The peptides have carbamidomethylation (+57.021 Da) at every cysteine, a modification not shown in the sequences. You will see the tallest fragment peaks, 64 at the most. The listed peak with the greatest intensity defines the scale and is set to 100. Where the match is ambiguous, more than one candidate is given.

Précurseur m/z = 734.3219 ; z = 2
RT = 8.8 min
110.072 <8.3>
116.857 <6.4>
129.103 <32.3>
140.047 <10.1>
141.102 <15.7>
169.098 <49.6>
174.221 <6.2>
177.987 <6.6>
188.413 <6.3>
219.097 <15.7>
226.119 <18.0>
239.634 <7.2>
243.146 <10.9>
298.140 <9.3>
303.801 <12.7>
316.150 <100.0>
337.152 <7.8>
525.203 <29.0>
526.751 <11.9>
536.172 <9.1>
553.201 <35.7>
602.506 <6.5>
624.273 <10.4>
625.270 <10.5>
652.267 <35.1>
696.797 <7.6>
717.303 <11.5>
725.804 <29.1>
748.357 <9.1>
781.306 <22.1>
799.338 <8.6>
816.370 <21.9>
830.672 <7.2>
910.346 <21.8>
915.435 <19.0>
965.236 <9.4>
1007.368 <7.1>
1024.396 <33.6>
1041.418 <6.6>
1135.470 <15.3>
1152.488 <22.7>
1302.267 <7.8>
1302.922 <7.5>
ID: GDENHVEENKPAE (99%)
Mods: none | Precursor mass error: +1.3 ppm | Bonds covered: 8 of 12 | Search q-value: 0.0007 | Protein: Failed axon connections homolog (LOC116292858, A0A6P8HM51) | Protein positions: 22-34 | Residues whose order the peaks leave open: G1-N4, A12-E13
Fragment ions: 219.097: y2, 316.150: y3, 816.370: y7, 915.435: y8, 526.751: y9(2+), 553.201: b5, 652.267: b6, 781.306: b7, 910.346: b8, 1024.396: b9, 1152.488: b10, 625.270: b11(2+), 298.140: y3-18, 799.338: y7-17, 696.797: y12-18(2+), 536.172: b5-17, 1007.368: b9-17, 1135.470: b10-17, 525.203: a5, 624.273: a6, 725.804: p-17(2+), 141.102: internal-PA-28, 169.098: internal-PA, 243.146: internal-NK, 110.072: immonium H

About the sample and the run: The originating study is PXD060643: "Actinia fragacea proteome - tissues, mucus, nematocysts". The sample was taken from Actinia fragacea. Recorded for this sample: extract: SDT buffer protein extract, trypsin digest. Proteolytic enzyme: trypsin. How were the spectra acquired? On Q Exactive HF, using HCD.